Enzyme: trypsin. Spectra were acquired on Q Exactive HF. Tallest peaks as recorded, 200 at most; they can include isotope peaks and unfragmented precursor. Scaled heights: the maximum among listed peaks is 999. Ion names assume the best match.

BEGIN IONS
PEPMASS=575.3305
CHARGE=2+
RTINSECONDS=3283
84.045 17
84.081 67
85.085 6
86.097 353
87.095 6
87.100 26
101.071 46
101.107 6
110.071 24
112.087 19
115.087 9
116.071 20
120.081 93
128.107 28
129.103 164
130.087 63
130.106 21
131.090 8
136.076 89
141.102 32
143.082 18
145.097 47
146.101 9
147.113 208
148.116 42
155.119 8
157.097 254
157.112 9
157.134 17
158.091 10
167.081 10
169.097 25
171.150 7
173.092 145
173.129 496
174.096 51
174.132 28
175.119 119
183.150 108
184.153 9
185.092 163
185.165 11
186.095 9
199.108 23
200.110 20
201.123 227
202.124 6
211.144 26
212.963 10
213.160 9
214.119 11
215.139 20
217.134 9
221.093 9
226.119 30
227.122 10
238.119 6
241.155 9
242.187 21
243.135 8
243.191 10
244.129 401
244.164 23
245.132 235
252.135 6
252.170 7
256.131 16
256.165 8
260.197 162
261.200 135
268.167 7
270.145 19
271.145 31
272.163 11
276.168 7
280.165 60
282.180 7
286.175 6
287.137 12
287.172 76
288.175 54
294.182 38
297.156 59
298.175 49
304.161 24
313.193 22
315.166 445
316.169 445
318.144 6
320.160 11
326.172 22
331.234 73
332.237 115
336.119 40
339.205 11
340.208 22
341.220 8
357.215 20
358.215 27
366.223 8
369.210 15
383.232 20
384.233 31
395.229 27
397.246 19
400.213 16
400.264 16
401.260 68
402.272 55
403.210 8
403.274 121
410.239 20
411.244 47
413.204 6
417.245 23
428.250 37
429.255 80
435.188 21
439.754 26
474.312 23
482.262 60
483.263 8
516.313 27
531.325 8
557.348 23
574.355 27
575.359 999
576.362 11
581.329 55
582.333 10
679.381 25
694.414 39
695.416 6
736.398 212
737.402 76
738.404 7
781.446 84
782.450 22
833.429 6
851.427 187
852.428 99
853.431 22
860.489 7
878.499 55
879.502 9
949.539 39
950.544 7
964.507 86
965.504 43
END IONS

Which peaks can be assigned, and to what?
147.11: y1 +K
294.18: y2 +F
395.23: y3 +T
482.26: y4 +S
581.33: y5 +V
694.41: y6 +I
781.45: y7 +S
878.50: y8 +P
439.75: y8++
949.54: y9 +A
201.12: b2 +TV
272.16: b3 +A
369.21: b4 +P
129.10: y1-H2O
130.09: y1-NH3
860.49: y8-H2O
173.13: a2
244.16: a3
341.22: a4
238.12: internal-APS-H2O
256.13: internal-APS
268.17: internal-VAP
280.17: internal-PSI-H2O
298.18: internal-PSI
397.25: internal-PSIV
84.08: K-NH3 immonium
86.10: L/I immonium
101.11: K immonium
120.08: F immonium
85.09: K-NH3 immonium isotope
87.10: L/I immonium isotope
130.11: y1-H2O isotope
131.09: y1-NH3 isotope
148.12: y1 isotope
174.13: a2 isotope
202.12: b2 isotope
483.26: y4 isotope
582.33: y5 isotope
695.42: y6 isotope
782.45: y7 isotope
879.50: y8 isotope
950.54: y9 isotope

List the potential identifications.
- TVAPSIVSTFK - 99%

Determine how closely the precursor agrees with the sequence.
theoretical_mz=575.3293; error=+2.0 ppm.